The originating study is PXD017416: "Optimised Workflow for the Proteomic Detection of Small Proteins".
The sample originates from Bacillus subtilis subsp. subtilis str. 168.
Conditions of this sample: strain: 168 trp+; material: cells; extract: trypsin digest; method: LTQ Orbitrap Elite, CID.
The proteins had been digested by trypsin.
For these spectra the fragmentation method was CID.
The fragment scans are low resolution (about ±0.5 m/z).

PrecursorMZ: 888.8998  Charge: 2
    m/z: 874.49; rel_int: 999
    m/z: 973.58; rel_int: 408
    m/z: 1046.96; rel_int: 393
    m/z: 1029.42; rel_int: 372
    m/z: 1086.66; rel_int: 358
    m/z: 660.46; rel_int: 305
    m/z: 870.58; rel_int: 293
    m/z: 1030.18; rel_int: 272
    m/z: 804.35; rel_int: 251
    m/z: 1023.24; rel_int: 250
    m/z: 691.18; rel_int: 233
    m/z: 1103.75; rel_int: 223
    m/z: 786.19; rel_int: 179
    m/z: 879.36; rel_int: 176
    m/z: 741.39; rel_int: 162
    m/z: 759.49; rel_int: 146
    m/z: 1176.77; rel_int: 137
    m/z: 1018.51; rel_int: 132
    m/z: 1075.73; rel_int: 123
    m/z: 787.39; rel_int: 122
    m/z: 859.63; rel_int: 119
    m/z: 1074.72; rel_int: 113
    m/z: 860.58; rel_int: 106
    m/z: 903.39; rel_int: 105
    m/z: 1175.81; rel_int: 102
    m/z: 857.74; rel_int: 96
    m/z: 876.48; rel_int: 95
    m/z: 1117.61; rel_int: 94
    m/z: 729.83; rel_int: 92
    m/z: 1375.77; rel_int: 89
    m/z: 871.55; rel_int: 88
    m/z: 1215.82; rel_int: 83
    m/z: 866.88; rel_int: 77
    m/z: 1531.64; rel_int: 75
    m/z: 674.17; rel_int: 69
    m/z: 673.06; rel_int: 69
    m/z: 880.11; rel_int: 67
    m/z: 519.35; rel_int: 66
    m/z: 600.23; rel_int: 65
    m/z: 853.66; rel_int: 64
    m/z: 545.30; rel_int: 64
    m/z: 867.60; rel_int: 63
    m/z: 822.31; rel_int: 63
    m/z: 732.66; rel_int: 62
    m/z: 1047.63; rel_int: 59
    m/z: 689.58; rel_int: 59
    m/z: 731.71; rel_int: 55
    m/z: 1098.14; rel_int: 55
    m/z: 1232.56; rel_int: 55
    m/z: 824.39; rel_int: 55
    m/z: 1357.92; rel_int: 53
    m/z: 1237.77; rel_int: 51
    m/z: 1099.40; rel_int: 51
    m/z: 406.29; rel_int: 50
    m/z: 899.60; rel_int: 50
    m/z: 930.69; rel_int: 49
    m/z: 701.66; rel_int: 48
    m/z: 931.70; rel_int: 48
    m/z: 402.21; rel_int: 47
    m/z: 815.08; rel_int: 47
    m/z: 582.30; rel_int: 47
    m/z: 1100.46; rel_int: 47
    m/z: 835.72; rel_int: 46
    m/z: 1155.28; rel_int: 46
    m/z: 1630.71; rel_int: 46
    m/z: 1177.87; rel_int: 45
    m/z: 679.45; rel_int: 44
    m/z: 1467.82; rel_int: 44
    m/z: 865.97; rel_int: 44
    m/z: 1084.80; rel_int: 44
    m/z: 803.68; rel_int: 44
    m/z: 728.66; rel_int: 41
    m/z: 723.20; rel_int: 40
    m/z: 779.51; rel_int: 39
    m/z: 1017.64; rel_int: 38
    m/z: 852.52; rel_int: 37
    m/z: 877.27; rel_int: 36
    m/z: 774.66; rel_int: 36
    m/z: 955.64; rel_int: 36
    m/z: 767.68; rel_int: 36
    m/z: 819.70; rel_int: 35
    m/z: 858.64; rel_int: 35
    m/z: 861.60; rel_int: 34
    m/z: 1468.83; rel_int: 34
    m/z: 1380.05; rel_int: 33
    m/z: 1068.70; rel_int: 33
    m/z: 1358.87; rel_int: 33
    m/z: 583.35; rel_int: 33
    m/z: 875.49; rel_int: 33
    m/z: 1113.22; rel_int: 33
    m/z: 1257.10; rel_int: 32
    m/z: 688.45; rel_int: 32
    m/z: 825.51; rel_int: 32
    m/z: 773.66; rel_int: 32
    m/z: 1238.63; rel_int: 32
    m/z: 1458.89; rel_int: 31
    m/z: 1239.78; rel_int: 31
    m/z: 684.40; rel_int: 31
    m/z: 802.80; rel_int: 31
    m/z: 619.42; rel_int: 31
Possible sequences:
- (+57.02)-DGGDC(+57.02)ELVDVDEGIVK [low]
- DGGD(+57.02)C(+57.02)ELVDVDEGIVK [very low]
Precursor neutral mass: 1775.785 Da
Assignments for the leading candidate: 545.30 (y5), 660.46 (y6 +D), 759.49 (y7 +V), 874.49 (y8 +D), 973.58 (y9 +V), 1086.66 (y10 +L), 1215.82 (y11 +E), 1375.77 (y12 +C(+57.02)), 402.21 (b4), 691.18 (b6 +C(+57.02)E), 804.35 (b7 +L), 903.39 (b8 +V), 1018.51 (b9 +D), 1117.61 (b10 +V), 1232.56 (b11 +D), 1531.64 (b14 +EGI), 1630.71 (b15 +V), 741.39 (y7-18), 955.64 (y9-18), 1068.70 (y10-18), 786.19 (b7-18), 1099.40 (b10-18)